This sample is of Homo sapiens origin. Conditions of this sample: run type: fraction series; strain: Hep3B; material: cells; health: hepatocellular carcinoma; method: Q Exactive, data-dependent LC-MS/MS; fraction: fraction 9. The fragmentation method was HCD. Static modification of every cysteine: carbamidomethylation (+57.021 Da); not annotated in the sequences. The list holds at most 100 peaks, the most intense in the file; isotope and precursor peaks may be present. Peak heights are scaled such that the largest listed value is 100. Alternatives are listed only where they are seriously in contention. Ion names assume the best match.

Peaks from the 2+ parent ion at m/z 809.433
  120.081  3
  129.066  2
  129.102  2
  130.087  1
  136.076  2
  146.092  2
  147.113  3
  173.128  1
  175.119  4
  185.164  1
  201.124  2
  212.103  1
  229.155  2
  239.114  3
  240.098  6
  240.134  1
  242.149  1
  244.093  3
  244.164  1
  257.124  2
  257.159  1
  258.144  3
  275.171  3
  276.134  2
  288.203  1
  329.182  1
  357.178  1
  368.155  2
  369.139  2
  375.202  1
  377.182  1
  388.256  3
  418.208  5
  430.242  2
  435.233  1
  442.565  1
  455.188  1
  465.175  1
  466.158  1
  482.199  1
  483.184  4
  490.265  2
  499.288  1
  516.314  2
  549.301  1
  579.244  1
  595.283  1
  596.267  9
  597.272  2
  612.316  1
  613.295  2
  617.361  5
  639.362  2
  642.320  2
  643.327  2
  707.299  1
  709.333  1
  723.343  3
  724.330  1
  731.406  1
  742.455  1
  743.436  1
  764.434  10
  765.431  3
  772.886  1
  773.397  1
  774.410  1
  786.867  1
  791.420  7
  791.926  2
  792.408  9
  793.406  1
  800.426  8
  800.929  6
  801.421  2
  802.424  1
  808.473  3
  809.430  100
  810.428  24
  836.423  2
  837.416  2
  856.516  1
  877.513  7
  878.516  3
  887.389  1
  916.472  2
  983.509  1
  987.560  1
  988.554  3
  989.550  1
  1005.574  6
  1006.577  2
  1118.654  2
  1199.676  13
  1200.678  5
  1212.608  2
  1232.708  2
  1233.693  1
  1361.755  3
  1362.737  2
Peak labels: y1 +K at 147.11, y2 +Q at 275.17, y3 +L at 388.26, y4 +Q at 516.31, y5 +T at 617.36, y6 +F at 764.43, y7 +I at 877.51, y8 +Q at 1005.57, y9 +L at 1118.65, y10 +N at 1232.71, y11 +E at 1361.76, b2 +QQ at 257.12, b5 +ENL at 613.30, y1-H2O at 129.10, y1-NH3 at 130.09, y2-H2O at 257.16, y2-NH3 at 258.14, y4-NH3 at 499.29, y8-H2O at 987.56, y8-NH3 at 988.55, b2-H2O at 239.11, b2-NH3 at 240.10, b3-H2O at 368.16, b3-NH3 at 369.14, b4-H2O at 482.20, b4-NH3 at 483.18, b5-H2O at 595.28, b5-NH3 at 596.27, b6-H2O at 723.34, b6-NH3 at 724.33, b7-H2O at 836.42, b7-NH3 at 837.42, b10-H2O at 1212.61, precursor-H2O 2+ at 800.43, precursor 2+ at 809.43, internal-LQ at 242.15, internal-EN at 244.09, internal-ENL at 357.18, internal-FTQ at 377.18, internal-QIFT at 490.27, imm. F at 120.08, b5-NH3 M+1 at 597.27, y6 M+1 at 765.43, precursor-H2O 2+ M+1 at 800.93, y7 M+1 at 878.52, y8-NH3 M+1 at 989.55, y8 M+1 at 1006.58
Match: QQENLQIFTQLQK
How sure: secure
Modifications: none | Theoretical neutral mass: 1616.8522 Da | Matched intensity: 65% | From protein: Serine/threonine-protein kinase Nek9 (NEK9, Q8TD19) | Protein positions: 917-929 | Precursor neutral mass: 1616.851 Da | Order not shown by the fragments: none